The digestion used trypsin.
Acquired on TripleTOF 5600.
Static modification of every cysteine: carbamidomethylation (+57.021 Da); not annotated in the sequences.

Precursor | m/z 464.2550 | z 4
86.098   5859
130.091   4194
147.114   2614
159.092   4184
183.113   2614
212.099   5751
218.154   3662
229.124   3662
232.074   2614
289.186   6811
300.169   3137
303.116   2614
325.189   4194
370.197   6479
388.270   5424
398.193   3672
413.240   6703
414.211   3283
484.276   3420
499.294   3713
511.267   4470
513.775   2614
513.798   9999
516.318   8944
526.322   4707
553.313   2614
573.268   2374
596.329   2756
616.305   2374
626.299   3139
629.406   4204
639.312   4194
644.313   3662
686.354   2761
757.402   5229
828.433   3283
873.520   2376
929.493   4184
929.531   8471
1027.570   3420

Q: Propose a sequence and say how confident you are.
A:
  ALLDLCAAPGGWLQVAAK (0.99)

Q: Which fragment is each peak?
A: y1 (147.11), y2 (218.15), y3 (289.19), y5 (516.32), y6 (629.41), y9 (929.53), y10²⁺ (513.80), b4 (413.24), b5 (526.32), b6 (686.35), b7 (757.40), b8 (828.43), y5-NH3 (499.29), internal CAA (303.12), internal PGGWL (511.27), immonium L/I (86.10), immonium W (159.09)

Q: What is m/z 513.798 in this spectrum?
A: m/z 513.798 is identified as y10²⁺, representing the last 10 residues (PGGWLQVAAK), charge 2+.